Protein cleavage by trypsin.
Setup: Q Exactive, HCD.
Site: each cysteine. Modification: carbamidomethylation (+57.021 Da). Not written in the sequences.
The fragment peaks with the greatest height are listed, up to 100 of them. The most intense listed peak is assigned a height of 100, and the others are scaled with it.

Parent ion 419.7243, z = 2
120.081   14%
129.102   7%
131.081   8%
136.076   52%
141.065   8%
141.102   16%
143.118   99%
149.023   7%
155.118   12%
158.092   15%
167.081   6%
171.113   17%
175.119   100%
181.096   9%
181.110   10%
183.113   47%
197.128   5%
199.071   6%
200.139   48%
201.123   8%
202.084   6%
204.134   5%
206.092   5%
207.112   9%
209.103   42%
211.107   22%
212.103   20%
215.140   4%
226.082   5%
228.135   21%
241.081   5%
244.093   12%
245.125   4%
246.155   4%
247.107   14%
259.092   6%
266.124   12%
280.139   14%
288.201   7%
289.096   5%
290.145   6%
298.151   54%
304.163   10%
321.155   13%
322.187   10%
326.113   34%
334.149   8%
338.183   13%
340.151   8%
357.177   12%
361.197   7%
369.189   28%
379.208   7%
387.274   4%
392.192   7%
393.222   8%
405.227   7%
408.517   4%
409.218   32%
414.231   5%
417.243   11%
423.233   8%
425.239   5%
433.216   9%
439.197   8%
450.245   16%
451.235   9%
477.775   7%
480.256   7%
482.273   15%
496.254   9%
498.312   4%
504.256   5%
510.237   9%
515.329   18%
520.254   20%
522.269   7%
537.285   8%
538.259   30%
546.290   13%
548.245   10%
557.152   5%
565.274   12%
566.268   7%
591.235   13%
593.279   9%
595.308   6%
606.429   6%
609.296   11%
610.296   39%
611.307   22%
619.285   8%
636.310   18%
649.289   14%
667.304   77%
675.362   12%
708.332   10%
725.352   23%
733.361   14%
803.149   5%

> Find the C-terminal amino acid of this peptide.
A, alanine.

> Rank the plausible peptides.
INELAHAA
Confidence: 98%

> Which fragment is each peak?
298.15 is y3 +HAA, 369.19 is y4 +A, 482.27 is y5 +L, 725.35 is y7 +NE, 228.14 is b2 +IN, 357.18 is b3 +E, 280.14 is y3-H2O, 708.33 is y7-NH3, 211.11 is b2-NH3, 340.15 is b3-NH3, 200.14 is a2

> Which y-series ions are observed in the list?
y3, y4, y5 and y7.